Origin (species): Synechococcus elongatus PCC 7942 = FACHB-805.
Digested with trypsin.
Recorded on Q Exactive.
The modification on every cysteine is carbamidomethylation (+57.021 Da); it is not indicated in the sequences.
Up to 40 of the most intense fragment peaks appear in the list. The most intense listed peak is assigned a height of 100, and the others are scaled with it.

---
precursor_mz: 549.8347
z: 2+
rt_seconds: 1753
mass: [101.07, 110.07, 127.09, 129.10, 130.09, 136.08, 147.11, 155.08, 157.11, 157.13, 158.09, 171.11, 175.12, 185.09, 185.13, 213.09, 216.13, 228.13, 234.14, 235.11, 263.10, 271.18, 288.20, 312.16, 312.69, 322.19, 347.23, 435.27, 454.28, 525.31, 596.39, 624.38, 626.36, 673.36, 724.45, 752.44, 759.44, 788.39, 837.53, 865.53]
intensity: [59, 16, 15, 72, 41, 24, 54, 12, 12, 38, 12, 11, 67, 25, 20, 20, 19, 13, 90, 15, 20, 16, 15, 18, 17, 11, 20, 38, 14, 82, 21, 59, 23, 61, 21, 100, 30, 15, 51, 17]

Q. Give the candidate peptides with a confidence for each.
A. RTPVAVQISK, 0.99

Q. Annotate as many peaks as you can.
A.
101.07  imm(Q)
129.10  y1-18
130.09  y1-17
147.11  y1
216.13  y2-18
234.14  y2
312.69  b6(2+)
347.23  y3
454.28  b4
525.31  b5
596.39  a6
624.38  b6
724.45  a7
752.44  b7
837.53  a8
865.53  b8